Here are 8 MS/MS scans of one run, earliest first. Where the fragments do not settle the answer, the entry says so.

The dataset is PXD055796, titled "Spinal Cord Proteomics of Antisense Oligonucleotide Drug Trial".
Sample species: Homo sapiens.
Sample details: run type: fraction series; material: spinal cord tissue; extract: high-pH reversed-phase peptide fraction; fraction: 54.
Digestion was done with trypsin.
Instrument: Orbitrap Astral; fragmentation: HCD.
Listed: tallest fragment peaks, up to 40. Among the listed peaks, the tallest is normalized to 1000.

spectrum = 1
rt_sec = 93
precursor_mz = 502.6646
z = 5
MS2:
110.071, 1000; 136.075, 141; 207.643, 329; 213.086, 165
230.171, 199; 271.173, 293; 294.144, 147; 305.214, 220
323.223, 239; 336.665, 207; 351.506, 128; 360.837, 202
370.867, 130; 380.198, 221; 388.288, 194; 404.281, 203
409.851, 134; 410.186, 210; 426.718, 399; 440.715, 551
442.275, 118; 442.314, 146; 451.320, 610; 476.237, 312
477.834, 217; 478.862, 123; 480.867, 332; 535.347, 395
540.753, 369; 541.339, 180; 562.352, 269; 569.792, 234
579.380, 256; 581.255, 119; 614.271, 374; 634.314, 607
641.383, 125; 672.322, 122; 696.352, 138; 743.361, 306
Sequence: [TMTpro]-HDDAHAEM[Oxidation]PDDAK[TMTpro]K[TMTpro] with an M+1 precursor
Estimated confidence: 0.99
Other possibilities: nothing close
Marked peaks: 451.320 [y1]; 442.314 [y2^2]; 477.834 [y3^2]; 535.347 [y4^2]; 641.383 [y6^2]; 442.275 [b1]; 672.322 [b3]; 336.665 [b3^2]; 743.361 [b4]; 440.715 [b5^2]; 294.144 [b5^3]; 476.237 [b6^2]; 540.753 [b7^2]; 360.837 [b7^3]; 614.271 [b8^2]; 409.851 [b8^3]; 213.086 [int. PD]; 110.071 [H immonium]; 305.214 [intact tag]; 410.186 [b8^3 iso1]

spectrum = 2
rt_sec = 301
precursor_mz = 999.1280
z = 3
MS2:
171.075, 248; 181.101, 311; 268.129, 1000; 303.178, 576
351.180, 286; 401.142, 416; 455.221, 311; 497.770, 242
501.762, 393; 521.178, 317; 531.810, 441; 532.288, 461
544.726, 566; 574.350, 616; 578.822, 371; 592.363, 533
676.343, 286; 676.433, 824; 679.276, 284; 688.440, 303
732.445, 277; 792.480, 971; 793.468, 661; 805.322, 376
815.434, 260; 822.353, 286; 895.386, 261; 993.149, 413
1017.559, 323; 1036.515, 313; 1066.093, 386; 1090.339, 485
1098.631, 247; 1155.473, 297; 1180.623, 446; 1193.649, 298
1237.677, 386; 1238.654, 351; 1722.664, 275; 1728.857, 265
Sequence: [TMTpro]-LSSLSSQ[Deamidated]TEPTSAGDQYDC[Carbamidomethyl]SRDQR with an M+2 precursor
Estimated confidence: 0.30
Other possibilities: [TMTpro]-LSSLSSQTEPTSAGDQ[Deamidated]YDC[Carbamidomethyl]SRDQR with an M+2 precursor [0.25]; something unlisted [0.45]
Marked peaks for the leading candidate: 303.178 [y2]; 592.363 [b3]; 792.480 [b5]; 1238.654 [b9]; 574.350 [b3-H2O]

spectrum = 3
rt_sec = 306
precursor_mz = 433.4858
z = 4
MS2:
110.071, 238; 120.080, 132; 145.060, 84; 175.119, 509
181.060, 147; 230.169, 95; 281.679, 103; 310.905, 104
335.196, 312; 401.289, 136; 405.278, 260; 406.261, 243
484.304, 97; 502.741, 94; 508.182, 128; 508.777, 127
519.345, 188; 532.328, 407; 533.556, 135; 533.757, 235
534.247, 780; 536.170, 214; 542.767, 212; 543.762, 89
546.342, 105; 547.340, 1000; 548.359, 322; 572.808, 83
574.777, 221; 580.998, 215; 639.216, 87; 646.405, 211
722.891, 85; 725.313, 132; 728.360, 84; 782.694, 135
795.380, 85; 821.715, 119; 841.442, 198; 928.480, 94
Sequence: [TMTpro]-EIVQDGDHMIIR with an M+1 precursor
Estimated confidence: 0.99
Other possibilities: nothing close
Marked peaks: 175.119 [y1]; 401.289 [y3]; 532.328 [y4]; 335.196 [y5^2]; 841.442 [y7]; 542.767 [y9^2]; 547.340 [b2]; 646.405 [b3]; 533.757 [y9-H2O^2]; 534.247 [y9-NH3^2]; 406.261 [a1]; 519.345 [a2]; 110.071 [H immonium]

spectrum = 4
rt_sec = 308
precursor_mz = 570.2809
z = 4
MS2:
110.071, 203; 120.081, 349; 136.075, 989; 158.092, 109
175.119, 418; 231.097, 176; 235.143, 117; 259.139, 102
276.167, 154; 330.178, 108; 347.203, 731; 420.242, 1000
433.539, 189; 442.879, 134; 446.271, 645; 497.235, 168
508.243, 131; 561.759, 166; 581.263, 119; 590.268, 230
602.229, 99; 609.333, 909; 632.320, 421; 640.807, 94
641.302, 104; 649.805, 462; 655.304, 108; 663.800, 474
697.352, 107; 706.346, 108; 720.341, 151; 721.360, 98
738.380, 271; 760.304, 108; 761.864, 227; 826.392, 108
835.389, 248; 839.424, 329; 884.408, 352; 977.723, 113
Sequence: [TMTpro]-DPDHDHTGFLTEYVATR
Estimated confidence: 0.99
Other possibilities: nothing close
Marked peaks: 175.119 [y1]; 276.167 [y2]; 347.203 [y3]; 446.271 [y4]; 609.333 [y5]; 738.380 [y6]; 839.424 [y7]; 420.242 [b1]; 632.320 [b3]; 884.408 [b5]; 561.759 [b7^2]; 590.268 [b8^2]; 663.800 [b9^2]; 720.341 [b10^2]; 835.389 [b12^2]; 158.092 [y1-NH3]; 259.139 [y2-NH3]; 330.178 [y3-NH3]; 721.360 [y6-NH3]; 581.263 [b8-H2O^2]; 761.864 [b11-H2O^2]; 826.392 [b12-H2O^2]; 231.097 [int. TE]; 602.229 [int. PDHDH]; 110.071 [H immonium]; 120.081 [F immonium]; 136.075 [Y immonium]

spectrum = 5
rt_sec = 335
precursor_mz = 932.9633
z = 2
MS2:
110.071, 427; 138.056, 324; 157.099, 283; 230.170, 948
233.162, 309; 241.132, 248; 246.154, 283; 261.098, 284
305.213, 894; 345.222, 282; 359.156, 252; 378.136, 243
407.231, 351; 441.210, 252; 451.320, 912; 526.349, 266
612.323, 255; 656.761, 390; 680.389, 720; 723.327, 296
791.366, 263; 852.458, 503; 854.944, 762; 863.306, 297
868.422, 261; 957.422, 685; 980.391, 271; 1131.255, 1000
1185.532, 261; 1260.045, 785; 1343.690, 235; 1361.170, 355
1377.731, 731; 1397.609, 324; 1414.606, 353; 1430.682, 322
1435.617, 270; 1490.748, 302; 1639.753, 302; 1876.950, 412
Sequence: [TMTpro]-FETC[Carbamidomethyl]DLDNDK[TMTpro]
Estimated confidence: 0.45
Other possibilities: something unlisted [0.55]
Marked peaks: 451.320 [y1]; 680.389 [y3]; 957.422 [b5]; 1185.532 [b7]; 1414.606 [b9]; 305.213 [intact tag]

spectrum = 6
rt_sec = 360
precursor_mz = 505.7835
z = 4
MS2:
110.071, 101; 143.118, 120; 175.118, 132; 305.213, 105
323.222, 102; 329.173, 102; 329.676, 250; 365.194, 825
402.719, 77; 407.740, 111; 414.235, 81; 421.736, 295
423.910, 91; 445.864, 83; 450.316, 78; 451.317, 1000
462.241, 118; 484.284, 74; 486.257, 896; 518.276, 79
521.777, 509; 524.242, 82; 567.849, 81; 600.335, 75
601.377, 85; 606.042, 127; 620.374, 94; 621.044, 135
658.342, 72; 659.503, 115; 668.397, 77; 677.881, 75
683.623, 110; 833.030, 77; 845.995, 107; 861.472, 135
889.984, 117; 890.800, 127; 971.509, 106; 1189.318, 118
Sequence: [TMTpro]-HSEALEALEN[Deamidated]GIK[TMTpro]
Estimated confidence: 0.90
Other possibilities: nothing close
Marked peaks: 451.317 [y1]; 658.342 [b3]; 329.676 [b3^2]; 365.194 [b4^2]; 421.736 [b5^2]; 971.509 [b6]; 486.257 [b6^2]; 521.777 [b7^2]; 110.071 [H immonium]; 305.213 [intact tag]

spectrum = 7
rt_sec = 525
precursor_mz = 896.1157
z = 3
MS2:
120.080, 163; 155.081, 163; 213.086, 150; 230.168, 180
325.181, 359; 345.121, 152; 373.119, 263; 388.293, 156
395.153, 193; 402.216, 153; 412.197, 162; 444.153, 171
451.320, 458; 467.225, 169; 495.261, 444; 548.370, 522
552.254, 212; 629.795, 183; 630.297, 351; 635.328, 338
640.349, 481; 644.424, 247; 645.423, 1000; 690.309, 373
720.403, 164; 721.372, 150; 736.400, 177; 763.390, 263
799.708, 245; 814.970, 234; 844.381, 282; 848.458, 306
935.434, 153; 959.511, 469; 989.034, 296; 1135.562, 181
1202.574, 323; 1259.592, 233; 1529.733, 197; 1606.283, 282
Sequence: [TMTpro]-SQDQWD[Dehydrated]GVGPLPDC[Carbamidomethyl]AEPPK[TMTpro]
Estimated confidence: 0.40
Other possibilities: something unlisted [0.60]
Marked peaks: 451.320 [y1]; 548.370 [y2]; 645.423 [y3]; 635.328 [b3]; 763.390 [b4]; 1202.574 [b8]; 1259.592 [b9]; 373.119 [int. PDC[Carbamidomethyl]]; 444.153 [int. PDC[Carbamidomethyl]A]

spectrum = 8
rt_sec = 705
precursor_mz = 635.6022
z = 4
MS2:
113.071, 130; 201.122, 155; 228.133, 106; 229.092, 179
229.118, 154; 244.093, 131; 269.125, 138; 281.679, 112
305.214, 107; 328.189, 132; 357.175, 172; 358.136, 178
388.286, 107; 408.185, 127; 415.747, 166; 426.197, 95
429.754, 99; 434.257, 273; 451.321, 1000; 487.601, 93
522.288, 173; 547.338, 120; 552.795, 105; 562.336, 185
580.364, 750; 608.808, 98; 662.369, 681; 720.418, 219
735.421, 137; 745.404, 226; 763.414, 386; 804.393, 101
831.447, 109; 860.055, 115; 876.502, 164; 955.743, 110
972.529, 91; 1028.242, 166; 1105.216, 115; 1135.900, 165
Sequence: [TMTpro]-ELDTLNNEIVDLQ[Deamidated]REK[TMTpro] with an M+1 precursor
Estimated confidence: 0.45
Other possibilities: [TMTpro]-ELDTLNN[Deamidated]EIVDLQREK[TMTpro] with an M+1 precursor [0.25]; [TMTpro]-ELDTLN[Deamidated]NEIVDLQREK[TMTpro] with an M+1 precursor [0.05]; something unlisted [0.25]
Marked peaks for the leading candidate: 451.321 [y1]; 580.364 [y2]; 434.257 [b1]; 547.338 [b2]; 662.369 [b3]; 763.414 [b4]; 876.502 [b5]; 281.679 [y2-H2O^2]; 745.404 [b4-H2O]; 972.529 [b6-H2O]; 735.421 [a4]; 201.122 [int. LD-CO]; 228.133 [int. LN]; 229.092 [int. NN]; 229.118 [int. LD]; 244.093 [int. NE]; 328.189 [int. IVD]; 357.175 [int. NEI]; 358.136 [int. NNE]; 305.214 [intact tag]